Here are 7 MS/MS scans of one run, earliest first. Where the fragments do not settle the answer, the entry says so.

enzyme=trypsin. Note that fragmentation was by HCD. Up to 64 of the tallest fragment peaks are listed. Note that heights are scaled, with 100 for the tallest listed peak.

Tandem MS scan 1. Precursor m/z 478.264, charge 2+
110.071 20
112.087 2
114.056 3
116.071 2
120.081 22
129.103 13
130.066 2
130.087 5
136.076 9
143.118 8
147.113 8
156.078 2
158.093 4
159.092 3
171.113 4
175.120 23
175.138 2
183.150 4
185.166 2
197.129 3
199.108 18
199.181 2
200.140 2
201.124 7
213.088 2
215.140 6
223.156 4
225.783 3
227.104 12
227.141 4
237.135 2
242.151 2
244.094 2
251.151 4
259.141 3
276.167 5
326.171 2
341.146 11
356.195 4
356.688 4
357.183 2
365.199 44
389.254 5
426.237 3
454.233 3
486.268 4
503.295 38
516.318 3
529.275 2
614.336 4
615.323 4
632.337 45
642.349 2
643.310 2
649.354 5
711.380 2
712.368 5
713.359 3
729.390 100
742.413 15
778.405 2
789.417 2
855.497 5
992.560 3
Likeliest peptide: [+42.0106]-ALPENLTR, 99%
Annotation:
110.071 20 unassigned
112.087 2 R-NH3 immonium
114.056 3 b1
116.071 2 unassigned
120.081 22 unassigned
129.103 13 unassigned
130.066 2 unassigned
130.087 5 unassigned
136.076 9 unassigned
143.118 8 unassigned
147.113 8 unassigned
156.078 2 unassigned
158.093 4 y1-NH3
159.092 3 unassigned
171.113 4 unassigned
175.120 23 y1
175.138 2 unassigned
183.150 4 unassigned
185.166 2 unassigned
197.129 3 int(LT-H2O)
199.108 18 int(PE-CO)
199.181 2 unassigned
200.140 2 unassigned
201.124 7 unassigned
213.088 2 unassigned
215.140 6 int(LT)
223.156 4 unassigned
225.783 3 unassigned
227.104 12 int(PE)
227.141 4 b2
237.135 2 unassigned
242.151 2 unassigned
244.094 2 int(EN)
251.151 4 unassigned
259.141 3 y2-NH3
276.167 5 y2
326.171 2 unassigned
341.146 11 int(PEN)
356.195 4 y6-H2O 2+
356.688 4 y6-NH3 2+
357.183 2 unassigned
365.199 44 y6 2+
389.254 5 y3
426.237 3 unassigned
454.233 3 int(LPEN)
486.268 4 y4-NH3
503.295 38 y4
516.318 3 unassigned
529.275 2 unassigned
614.336 4 unassigned
615.323 4 unassigned
632.337 45 y5
642.349 2 unassigned
643.310 2 unassigned
649.354 5 unassigned
711.380 2 y6-H2O
712.368 5 y6-NH3
713.359 3 unassigned
729.390 100 y6
742.413 15 unassigned
778.405 2 unassigned
789.417 2 unassigned
855.497 5 unassigned
992.560 3 unassigned

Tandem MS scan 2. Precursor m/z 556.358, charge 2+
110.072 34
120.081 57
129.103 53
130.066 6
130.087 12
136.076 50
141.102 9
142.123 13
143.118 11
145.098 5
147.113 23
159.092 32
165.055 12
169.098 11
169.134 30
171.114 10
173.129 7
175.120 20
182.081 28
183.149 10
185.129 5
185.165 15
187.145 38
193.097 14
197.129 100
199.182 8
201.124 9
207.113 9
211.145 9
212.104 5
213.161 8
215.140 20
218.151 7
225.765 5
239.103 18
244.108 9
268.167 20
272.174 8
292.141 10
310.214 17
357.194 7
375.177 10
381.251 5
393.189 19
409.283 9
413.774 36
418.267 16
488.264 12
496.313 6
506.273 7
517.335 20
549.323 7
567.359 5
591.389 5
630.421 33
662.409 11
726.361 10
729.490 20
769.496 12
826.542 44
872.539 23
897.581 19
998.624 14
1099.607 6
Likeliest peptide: ITAPVIVSLAK, 99%
Annotation:
110.072 34 unassigned
120.081 57 unassigned
129.103 53 y1-H2O
130.066 6 unassigned
130.087 12 y1-NH3
136.076 50 unassigned
141.102 9 unassigned
142.123 13 unassigned
143.118 11 unassigned
145.098 5 unassigned
147.113 23 y1
159.092 32 unassigned
165.055 12 unassigned
169.098 11 unassigned
169.134 30 unassigned
171.114 10 unassigned
173.129 7 unassigned
175.120 20 unassigned
182.081 28 unassigned
183.149 10 unassigned
185.129 5 unassigned
185.165 15 unassigned
187.145 38 a2
193.097 14 unassigned
197.129 100 b2-H2O
199.182 8 unassigned
201.124 9 y2-NH3
207.113 9 unassigned
211.145 9 unassigned
212.104 5 unassigned
213.161 8 unassigned
215.140 20 b2
218.151 7 y2
225.765 5 unassigned
239.103 18 unassigned
244.108 9 unassigned
268.167 20 b3-H2O
272.174 8 unassigned
292.141 10 unassigned
310.214 17 int(PVI)
357.194 7 unassigned
375.177 10 unassigned
381.251 5 int(APVI)
393.189 19 unassigned
409.283 9 int(PVIV)
413.774 36 y8 2+
418.267 16 y4
488.264 12 unassigned
496.313 6 int(PVIVS)
506.273 7 unassigned
517.335 20 y5
549.323 7 unassigned
567.359 5 unassigned
591.389 5 unassigned
630.421 33 y6
662.409 11 unassigned
726.361 10 unassigned
729.490 20 y7
769.496 12 unassigned
826.542 44 y8
872.539 23 unassigned
897.581 19 y9
998.624 14 y10
1099.607 6 unassigned

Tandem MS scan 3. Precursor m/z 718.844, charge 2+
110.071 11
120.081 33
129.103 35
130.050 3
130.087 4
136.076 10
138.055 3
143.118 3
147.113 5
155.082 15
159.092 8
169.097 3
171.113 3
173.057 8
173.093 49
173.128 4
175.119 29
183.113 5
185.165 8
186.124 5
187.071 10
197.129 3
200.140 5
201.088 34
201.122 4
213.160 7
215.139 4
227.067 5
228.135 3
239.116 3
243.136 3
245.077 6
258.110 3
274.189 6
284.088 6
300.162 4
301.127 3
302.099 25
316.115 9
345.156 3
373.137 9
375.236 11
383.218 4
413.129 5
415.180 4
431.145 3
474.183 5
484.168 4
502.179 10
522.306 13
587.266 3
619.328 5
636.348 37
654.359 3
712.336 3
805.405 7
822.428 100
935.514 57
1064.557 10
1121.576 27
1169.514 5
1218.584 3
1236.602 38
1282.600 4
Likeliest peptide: AEDGEIWNFTVR, 99%
Annotation:
110.071 11 unassigned
120.081 33 F immonium
129.103 35 unassigned
130.050 3 unassigned
130.087 4 unassigned
136.076 10 unassigned
138.055 3 unassigned
143.118 3 unassigned
147.113 5 unassigned
155.082 15 unassigned
159.092 8 W immonium
169.097 3 unassigned
171.113 3 unassigned
173.057 8 int(DG)
173.093 49 a2
173.128 4 unassigned
175.119 29 y1
183.113 5 unassigned
185.165 8 unassigned
186.124 5 unassigned
187.071 10 int(GE)
197.129 3 unassigned
200.140 5 unassigned
201.088 34 b2
201.122 4 unassigned
213.160 7 unassigned
215.139 4 int(EI-CO)
227.067 5 int(ED-H2O)
228.135 3 unassigned
239.116 3 unassigned
243.136 3 int(EI)
245.077 6 int(ED)
258.110 3 unassigned
274.189 6 y2
284.088 6 int(EDG-H2O)
300.162 4 unassigned
301.127 3 unassigned
302.099 25 int(EDG)
316.115 9 b3
345.156 3 unassigned
373.137 9 b4
375.236 11 y3
383.218 4 unassigned
413.129 5 unassigned
415.180 4 unassigned
431.145 3 int(EDGE)
474.183 5 a5
484.168 4 b5-H2O
502.179 10 b5
522.306 13 y4
587.266 3 unassigned
619.328 5 y5-NH3
636.348 37 y5
654.359 3 unassigned
712.336 3 unassigned
805.405 7 y6-NH3
822.428 100 y6
935.514 57 y7
1064.557 10 y8
1121.576 27 y9
1169.514 5 unassigned
1218.584 3 y10-H2O
1236.602 38 y10
1282.600 4 unassigned

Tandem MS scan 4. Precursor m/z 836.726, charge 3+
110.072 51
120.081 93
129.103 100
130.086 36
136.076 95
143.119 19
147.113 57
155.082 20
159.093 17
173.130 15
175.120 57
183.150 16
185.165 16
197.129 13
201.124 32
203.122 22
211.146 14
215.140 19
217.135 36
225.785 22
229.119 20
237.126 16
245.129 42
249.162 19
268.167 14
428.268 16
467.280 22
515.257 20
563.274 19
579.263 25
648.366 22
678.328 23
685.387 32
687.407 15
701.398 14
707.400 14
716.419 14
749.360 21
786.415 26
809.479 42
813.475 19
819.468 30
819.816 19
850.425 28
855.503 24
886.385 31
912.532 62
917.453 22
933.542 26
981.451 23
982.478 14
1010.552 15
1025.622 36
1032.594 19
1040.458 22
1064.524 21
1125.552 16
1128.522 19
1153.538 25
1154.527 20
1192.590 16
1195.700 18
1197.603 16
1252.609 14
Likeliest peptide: LNHTM[+15.9949]SDAPGLVQFMTAVGEM[+15.9949]AR, 99%
Annotation:
110.072 51 H immonium
120.081 93 F immonium
129.103 100 unassigned
130.086 36 unassigned
136.076 95 unassigned
143.119 19 unassigned
147.113 57 unassigned
155.082 20 unassigned
159.093 17 unassigned
173.130 15 unassigned
175.120 57 y1
183.150 16 unassigned
185.165 16 unassigned
197.129 13 unassigned
201.124 32 unassigned
203.122 22 unassigned
211.146 14 unassigned
215.140 19 unassigned
217.135 36 unassigned
225.785 22 unassigned
229.119 20 unassigned
237.126 16 unassigned
245.129 42 unassigned
249.162 19 unassigned
268.167 14 int(PGL)
428.268 16 unassigned
467.280 22 unassigned
515.257 20 y5-CH4SO
563.274 19 unassigned
579.263 25 y5
648.366 22 unassigned
678.328 23 y6
685.387 32 unassigned
687.407 15 unassigned
701.398 14 unassigned
707.400 14 unassigned
716.419 14 unassigned
749.360 21 y7
786.415 26 y8-CH4SO
809.479 42 unassigned
813.475 19 unassigned
819.468 30 unassigned
819.816 19 unassigned
850.425 28 y8
855.503 24 unassigned
886.385 31 b8
912.532 62 unassigned
917.453 22 y9-CH4SO
933.542 26 unassigned
981.451 23 y9
982.478 14 unassigned
1010.552 15 unassigned
1025.622 36 unassigned
1032.594 19 unassigned
1040.458 22 b10
1064.524 21 y10-CH4SO
1125.552 16 unassigned
1128.522 19 y10
1153.538 25 b11
1154.527 20 unassigned
1192.590 16 y11-CH4SO
1195.700 18 unassigned
1197.603 16 unassigned
1252.609 14 b12

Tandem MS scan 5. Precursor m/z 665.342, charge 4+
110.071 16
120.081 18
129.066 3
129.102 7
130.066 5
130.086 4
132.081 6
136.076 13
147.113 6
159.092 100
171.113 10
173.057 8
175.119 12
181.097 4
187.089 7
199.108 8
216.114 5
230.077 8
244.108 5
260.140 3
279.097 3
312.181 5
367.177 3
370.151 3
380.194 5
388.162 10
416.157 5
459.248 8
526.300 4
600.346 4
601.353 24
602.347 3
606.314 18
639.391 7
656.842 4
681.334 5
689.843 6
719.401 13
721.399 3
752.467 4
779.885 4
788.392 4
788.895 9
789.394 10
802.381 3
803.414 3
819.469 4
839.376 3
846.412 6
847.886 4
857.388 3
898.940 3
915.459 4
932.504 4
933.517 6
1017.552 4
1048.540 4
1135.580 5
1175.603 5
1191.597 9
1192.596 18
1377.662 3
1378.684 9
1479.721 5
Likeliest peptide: [-17.0265]-QPLIHDDLLFHYTDSQLIEHLK, 90%
Annotation:
110.071 16 H immonium
120.081 18 F immonium
129.066 3 unassigned
129.102 7 y1-H2O
130.066 5 unassigned
130.086 4 y1-NH3
132.081 6 unassigned
136.076 13 Y immonium
147.113 6 y1
159.092 100 unassigned
171.113 10 unassigned
173.057 8 unassigned
175.119 12 unassigned
181.097 4 a2
187.089 7 unassigned
199.108 8 unassigned
216.114 5 unassigned
230.077 8 unassigned
244.108 5 unassigned
260.140 3 unassigned
279.097 3 unassigned
312.181 5 unassigned
367.177 3 unassigned
370.151 3 unassigned
380.194 5 int(IEH)
388.162 10 unassigned
416.157 5 unassigned
459.248 8 unassigned
526.300 4 y4
600.346 4 unassigned
601.353 24 unassigned
602.347 3 unassigned
606.314 18 unassigned
639.391 7 y5
656.842 4 b11 2+
681.334 5 unassigned
689.843 6 unassigned
719.401 13 unassigned
721.399 3 unassigned
752.467 4 y6
779.885 4 b13-H2O 2+
788.392 4 unassigned
788.895 9 b13 2+
789.394 10 b13 2+ iso1
802.381 3 b7
803.414 3 unassigned
819.469 4 unassigned
839.376 3 unassigned
846.412 6 b14 2+
847.886 4 unassigned
857.388 3 unassigned
898.940 3 unassigned
915.459 4 b8
932.504 4 unassigned
933.517 6 unassigned
1017.552 4 unassigned
1048.540 4 unassigned
1135.580 5 unassigned
1175.603 5 b10
1191.597 9 b20-NH3 2+
1192.596 18 unassigned
1377.662 3 unassigned
1378.684 9 unassigned
1479.721 5 unassigned
Further peaks fit a co-eluting peptide: DGGWPTWGSDNVIFFHR [z=3] - b2 173.057, y1 175.119, b3 230.077, y2 312.181, b4 416.157, y3 459.248, y4 606.314, y5 719.401

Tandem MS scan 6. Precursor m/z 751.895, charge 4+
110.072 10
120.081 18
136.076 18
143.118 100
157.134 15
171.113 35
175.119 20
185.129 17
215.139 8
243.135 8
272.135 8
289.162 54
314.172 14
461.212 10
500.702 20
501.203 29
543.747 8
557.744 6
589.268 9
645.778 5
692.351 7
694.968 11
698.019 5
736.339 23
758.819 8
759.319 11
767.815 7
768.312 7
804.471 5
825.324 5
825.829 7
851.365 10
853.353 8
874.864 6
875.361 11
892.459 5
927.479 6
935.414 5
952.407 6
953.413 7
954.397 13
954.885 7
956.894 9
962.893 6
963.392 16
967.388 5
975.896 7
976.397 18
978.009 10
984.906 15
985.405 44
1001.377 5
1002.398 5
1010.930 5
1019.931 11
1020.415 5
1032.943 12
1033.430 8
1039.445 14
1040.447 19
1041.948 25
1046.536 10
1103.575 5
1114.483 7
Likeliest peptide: LAEIIEMIHTASLIHDDVLDESDIRR, 60%
Annotation:
110.072 10 H immonium
120.081 18 unassigned
136.076 18 unassigned
143.118 100 unassigned
157.134 15 a2
171.113 35 unassigned
175.119 20 y1
185.129 17 b2
215.139 8 unassigned
243.135 8 unassigned
272.135 8 unassigned
289.162 54 unassigned
314.172 14 b3
461.212 10 unassigned
500.702 20 unassigned
501.203 29 unassigned
543.747 8 unassigned
557.744 6 unassigned
589.268 9 unassigned
645.778 5 unassigned
692.351 7 unassigned
694.968 11 unassigned
698.019 5 y18 3+
736.339 23 unassigned
758.819 8 unassigned
759.319 11 unassigned
767.815 7 unassigned
768.312 7 unassigned
804.471 5 unassigned
825.324 5 unassigned
825.829 7 unassigned
851.365 10 unassigned
853.353 8 unassigned
874.864 6 unassigned
875.361 11 unassigned
892.459 5 unassigned
927.479 6 y16 2+
935.414 5 unassigned
952.407 6 unassigned
953.413 7 unassigned
954.397 13 unassigned
954.885 7 unassigned
956.894 9 unassigned
962.893 6 unassigned
963.392 16 unassigned
967.388 5 unassigned
975.896 7 unassigned
976.397 18 unassigned
978.009 10 y17 2+
984.906 15 unassigned
985.405 44 unassigned
1001.377 5 unassigned
1002.398 5 unassigned
1010.930 5 unassigned
1019.931 11 unassigned
1020.415 5 unassigned
1032.943 12 unassigned
1033.430 8 unassigned
1039.445 14 unassigned
1040.447 19 unassigned
1041.948 25 unassigned
1046.536 10 y18 2+
1103.575 5 unassigned
1114.483 7 unassigned

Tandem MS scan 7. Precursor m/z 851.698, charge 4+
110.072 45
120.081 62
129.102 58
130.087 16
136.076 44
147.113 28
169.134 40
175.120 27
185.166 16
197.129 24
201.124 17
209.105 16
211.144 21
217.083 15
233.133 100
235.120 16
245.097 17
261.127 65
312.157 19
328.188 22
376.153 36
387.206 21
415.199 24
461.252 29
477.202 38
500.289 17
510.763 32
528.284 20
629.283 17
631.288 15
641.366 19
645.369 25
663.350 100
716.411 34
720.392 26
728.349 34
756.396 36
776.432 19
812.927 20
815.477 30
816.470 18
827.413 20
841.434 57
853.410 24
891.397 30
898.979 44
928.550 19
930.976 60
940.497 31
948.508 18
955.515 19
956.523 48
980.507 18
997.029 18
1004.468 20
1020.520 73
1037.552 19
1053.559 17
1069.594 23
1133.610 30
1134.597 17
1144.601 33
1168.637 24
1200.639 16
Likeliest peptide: M[+15.9949]LDTPGPYLLDVIVPHQEHVLPM[+15.9949]IPSGGAFK, 90%
Annotation:
110.072 45 H immonium
120.081 62 F immonium
129.102 58 y1-H2O
130.087 16 y1-NH3
136.076 44 Y immonium
147.113 28 y1
169.134 40 unassigned
175.120 27 unassigned
185.166 16 unassigned
197.129 24 b2-CH4SO
201.124 17 unassigned
209.105 16 unassigned
211.144 21 int(LP)
217.083 15 int(DT)
233.133 100 a2
235.120 16 int(PH)
245.097 17 int(PM[+15.9949])
261.127 65 b2
312.157 19 b3-CH4SO
328.188 22 int(LDV)
376.153 36 b3
387.206 21 unassigned
415.199 24 int(PGPY)
461.252 29 unassigned
477.202 38 b4
500.289 17 unassigned
510.763 32 y10 2+
528.284 20 int(PGPYL)
629.283 17 int(PHQEH)
631.288 15 b6
641.366 19 int(PGPYLL)
645.369 25 unassigned
663.350 100 y7
716.411 34 unassigned
720.392 26 unassigned
728.349 34 int(PHQEHV)
756.396 36 unassigned
776.432 19 y8
812.927 20 unassigned
815.477 30 unassigned
816.470 18 unassigned
827.413 20 unassigned
841.434 57 unassigned
853.410 24 unassigned
891.397 30 b8
898.979 44 y17-CH4SO 2+
928.550 19 unassigned
930.976 60 y17 2+
940.497 31 unassigned
948.508 18 y18-CH4SO 2+
955.515 19 unassigned
956.523 48 y10-CH4SO
980.507 18 y18 2+
997.029 18 unassigned
1004.468 20 b9
1020.520 73 y10
1037.552 19 unassigned
1053.559 17 b10-CH4SO
1069.594 23 unassigned
1133.610 30 y11
1134.597 17 unassigned
1144.601 33 unassigned
1168.637 24 y22-CH4SO 2+
1200.639 16 y22 2+